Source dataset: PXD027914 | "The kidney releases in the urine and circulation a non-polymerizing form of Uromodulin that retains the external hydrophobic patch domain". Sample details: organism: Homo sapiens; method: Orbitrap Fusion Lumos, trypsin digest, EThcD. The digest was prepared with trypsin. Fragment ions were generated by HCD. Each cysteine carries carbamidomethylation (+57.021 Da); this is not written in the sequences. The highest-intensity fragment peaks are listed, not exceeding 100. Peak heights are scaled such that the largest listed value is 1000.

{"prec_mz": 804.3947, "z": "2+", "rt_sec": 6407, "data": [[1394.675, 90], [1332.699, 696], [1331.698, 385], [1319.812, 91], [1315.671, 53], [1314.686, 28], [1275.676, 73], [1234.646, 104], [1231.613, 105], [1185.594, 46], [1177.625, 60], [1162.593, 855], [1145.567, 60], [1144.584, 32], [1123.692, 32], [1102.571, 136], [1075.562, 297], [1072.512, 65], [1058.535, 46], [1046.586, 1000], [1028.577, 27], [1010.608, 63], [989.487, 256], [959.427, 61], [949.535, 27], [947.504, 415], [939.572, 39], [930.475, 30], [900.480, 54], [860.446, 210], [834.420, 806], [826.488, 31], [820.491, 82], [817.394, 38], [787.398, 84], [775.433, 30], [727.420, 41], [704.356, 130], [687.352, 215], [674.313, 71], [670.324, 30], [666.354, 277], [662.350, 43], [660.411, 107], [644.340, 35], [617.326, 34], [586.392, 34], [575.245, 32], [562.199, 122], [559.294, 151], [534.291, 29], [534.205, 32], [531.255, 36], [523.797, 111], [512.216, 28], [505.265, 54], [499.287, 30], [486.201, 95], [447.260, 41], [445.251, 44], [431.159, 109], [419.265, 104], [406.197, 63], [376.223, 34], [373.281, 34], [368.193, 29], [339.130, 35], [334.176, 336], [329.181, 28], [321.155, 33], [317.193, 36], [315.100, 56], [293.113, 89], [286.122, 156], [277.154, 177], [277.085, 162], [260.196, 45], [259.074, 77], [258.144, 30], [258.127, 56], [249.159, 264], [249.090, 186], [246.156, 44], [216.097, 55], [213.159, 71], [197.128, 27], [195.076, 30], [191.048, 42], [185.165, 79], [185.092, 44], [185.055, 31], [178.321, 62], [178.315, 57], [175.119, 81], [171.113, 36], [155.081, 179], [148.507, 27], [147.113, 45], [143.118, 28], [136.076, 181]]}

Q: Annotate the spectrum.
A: y1 +K (147.11), y2 +I (260.20), y3 +L (373.28), y5 +NV (586.39), y7 +SF (820.49), y8 +E (949.54), y9 +P (1046.59), y9^2 (523.80), y10 +M (1177.63), y11 +G (1234.65), y12 +P (1331.70), y12^2 (666.35), b2 +M(+15.99)E (277.09), b4 +PG (431.16), b5 +M (562.20), y9-H2O (1028.58), y12-NH3 (1314.69), b2-H2O (259.07), a2 (249.09), a5 (534.21), int. PGM (286.12), int. PGMPE (512.22), int. PESFN (575.25), int. PESFNV (674.31)

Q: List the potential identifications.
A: M(+15.99)EPGMPESFNVLIK [firm, 99%]